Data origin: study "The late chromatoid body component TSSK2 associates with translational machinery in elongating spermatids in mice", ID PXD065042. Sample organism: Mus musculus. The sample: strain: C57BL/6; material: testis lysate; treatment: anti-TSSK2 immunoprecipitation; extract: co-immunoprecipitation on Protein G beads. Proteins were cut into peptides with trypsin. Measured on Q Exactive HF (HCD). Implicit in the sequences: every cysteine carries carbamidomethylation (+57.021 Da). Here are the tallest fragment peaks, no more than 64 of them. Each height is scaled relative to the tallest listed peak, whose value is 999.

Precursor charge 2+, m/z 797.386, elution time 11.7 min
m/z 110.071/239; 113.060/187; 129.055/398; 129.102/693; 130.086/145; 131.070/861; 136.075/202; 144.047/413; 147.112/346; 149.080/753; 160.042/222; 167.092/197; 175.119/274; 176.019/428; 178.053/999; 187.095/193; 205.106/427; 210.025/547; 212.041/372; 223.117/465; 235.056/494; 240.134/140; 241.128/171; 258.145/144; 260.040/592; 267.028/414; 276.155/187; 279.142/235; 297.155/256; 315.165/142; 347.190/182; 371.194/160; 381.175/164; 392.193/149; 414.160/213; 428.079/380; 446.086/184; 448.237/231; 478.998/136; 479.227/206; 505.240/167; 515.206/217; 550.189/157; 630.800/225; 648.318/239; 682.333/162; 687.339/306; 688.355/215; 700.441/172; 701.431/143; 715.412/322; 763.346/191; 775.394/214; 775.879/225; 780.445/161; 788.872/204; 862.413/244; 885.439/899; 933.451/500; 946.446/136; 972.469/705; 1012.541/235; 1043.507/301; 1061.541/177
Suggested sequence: (+43.01)-GETTTKAVDAETAEK 0.80
Labelled peaks:
  129.102 y1-H2O
  130.086 y1-NH3
  147.112 y1
  258.145 y2-H2O
  276.155 y2
  347.190 y3
  414.160 b4-H2O
  448.237 y4
  515.206 b5-H2O
  648.318 y6
  763.346 y7
  788.872 precursor-NH3++
  862.413 y8
  933.451 y9
  946.446 b9
  1061.541 y10